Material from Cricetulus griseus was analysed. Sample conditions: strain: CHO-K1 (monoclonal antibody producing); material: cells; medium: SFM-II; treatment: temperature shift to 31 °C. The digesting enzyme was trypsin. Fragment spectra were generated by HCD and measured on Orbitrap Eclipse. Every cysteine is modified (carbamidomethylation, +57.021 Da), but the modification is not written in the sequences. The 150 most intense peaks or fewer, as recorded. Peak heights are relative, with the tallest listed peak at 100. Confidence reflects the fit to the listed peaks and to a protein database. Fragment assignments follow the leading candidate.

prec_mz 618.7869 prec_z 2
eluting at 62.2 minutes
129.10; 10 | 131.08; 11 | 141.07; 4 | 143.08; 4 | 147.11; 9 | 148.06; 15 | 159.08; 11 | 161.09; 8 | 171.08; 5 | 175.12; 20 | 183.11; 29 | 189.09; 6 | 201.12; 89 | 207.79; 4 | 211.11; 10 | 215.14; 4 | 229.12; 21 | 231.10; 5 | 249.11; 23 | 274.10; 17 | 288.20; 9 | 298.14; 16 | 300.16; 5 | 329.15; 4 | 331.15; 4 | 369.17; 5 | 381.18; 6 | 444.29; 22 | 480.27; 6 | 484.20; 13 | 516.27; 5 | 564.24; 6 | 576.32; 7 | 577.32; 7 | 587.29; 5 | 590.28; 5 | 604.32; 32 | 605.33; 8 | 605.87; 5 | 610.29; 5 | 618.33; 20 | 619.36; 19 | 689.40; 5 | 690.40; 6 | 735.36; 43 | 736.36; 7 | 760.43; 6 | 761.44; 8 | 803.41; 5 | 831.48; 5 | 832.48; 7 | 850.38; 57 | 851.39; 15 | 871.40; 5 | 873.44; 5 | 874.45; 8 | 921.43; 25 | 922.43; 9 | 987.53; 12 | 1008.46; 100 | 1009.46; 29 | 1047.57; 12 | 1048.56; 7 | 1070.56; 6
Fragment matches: y1 at 175.12, y2 at 288.20, y4 at 444.29, y5 at 604.32, y6 at 735.36, y7 at 850.38, y8 at 921.43, y9 at 1008.46, b2 at 229.12, y5-NH3 at 587.29, b2-H2O at 211.11, b3-H2O at 298.14, b4-H2O at 369.17, b5-H2O at 484.20, a2 at 201.12, int SA-CO at 131.08, int SA-H2O at 141.07, int SA at 159.08, int SAD at 274.10, y5 13C at 605.33, y6 13C at 736.36, y7 13C at 851.39, y8 13C at 922.43, y9 13C at 1009.46
Rank 1: EVSADMCGVIR
How sure: very strong
Modifications: only the fixed ones; Formula: C49H85N15O18S2; Monoisotopic mass: 1235.5638 Da; Precursor error: -3.7 ppm; Bond coverage: 8 of 10; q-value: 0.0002; Order taken from the database: E1-V2, G8-V9